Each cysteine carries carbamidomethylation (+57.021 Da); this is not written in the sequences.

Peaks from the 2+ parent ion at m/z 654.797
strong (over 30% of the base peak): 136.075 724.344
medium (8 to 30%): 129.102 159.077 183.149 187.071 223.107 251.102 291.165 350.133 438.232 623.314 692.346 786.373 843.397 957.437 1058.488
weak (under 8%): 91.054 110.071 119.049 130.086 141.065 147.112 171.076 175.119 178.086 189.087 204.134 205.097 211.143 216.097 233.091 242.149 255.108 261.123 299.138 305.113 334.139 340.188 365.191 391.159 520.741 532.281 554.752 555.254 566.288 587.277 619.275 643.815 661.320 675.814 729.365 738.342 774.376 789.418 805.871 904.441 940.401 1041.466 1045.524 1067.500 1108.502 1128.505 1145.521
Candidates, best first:
* YSTNGYGQFSGK	high, 99%
Mods: none | Bond coverage: 11 of 11 | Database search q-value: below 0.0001 | Precursor neutral mass: 1307.579 Da
Matched peaks: 129.102 y1-H2O; 130.086 y1-NH3; 136.075 imm(Y); 147.112 y1; 171.076 int ST-H2O; 189.087 int ST; 204.134 y2; 216.097 int TN; 223.107 a2; 233.091 b2-H2O; 251.102 b2; 291.165 y3; 334.139 b3-H2O; 438.232 y4; 520.741 y10-H2O^2; 566.288 y5; 623.314 y6; 786.373 y7; 843.397 y8; 940.401 y9-NH3; 957.437 y9; 1041.466 y10-NH3; 1058.488 y10; 1128.505 y11-NH3; 1145.521 y11
Further peaks fit a co-eluting peptide: GEYYPLEGM[+15.9949]DKETQQR, 3+, precursor 653.96. Ions: 175.119 y1; 187.071 b2; 350.133 b3; 532.281 y4; 661.320 y5; 789.418 y6; 904.441 y7; 1108.502 y9

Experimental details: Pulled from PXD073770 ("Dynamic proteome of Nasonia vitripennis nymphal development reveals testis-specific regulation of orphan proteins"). This one is from Nasonia vitripennis. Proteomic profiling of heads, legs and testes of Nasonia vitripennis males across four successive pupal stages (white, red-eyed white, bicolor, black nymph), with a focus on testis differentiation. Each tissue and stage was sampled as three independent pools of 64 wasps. The protease here was trypsin. MS used: Q Exactive HF.